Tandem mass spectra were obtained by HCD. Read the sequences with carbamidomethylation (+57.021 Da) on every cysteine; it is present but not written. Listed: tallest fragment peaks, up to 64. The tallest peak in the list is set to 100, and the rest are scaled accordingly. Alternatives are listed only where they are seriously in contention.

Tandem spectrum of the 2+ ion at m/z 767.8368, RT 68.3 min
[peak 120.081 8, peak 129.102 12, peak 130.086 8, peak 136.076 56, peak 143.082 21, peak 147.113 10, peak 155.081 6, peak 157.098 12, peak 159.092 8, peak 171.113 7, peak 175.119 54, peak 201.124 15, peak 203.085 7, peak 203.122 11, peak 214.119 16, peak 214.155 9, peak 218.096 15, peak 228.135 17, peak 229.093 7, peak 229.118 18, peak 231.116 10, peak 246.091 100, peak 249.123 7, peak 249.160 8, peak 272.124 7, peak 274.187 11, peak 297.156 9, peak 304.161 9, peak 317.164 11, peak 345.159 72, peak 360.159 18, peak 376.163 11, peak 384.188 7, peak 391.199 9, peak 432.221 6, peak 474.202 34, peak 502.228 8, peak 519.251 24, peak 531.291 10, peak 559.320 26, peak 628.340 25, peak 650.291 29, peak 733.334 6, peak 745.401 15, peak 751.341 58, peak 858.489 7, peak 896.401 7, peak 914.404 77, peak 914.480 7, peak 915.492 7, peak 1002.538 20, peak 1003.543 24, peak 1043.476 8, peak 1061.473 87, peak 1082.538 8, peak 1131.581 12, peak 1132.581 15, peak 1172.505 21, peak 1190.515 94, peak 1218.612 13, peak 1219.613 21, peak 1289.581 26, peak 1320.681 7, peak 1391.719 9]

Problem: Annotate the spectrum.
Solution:
246.091: b2
1190.515: y9
1061.473: y8
914.404: y7
345.159: b3
751.341: y6
136.076: immonium Y
175.119: y1
474.202: b4
650.291: y5
1289.581: y10
519.251: y4
1172.505: y9-H2O
229.118: int. VE
360.159: int. MVE
201.124: int. VE-CO
218.096: a2
203.122: int. MV-CO
317.164: a3
231.116: int. MV
304.161: y2
502.228: y4-NH3
120.081: immonium F
896.401: y7-H2O
733.334: y6-H2O
432.221: y3

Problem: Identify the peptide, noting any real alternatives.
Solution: (carb)-AMVEFYTMSQER
Chance of being right: 0.99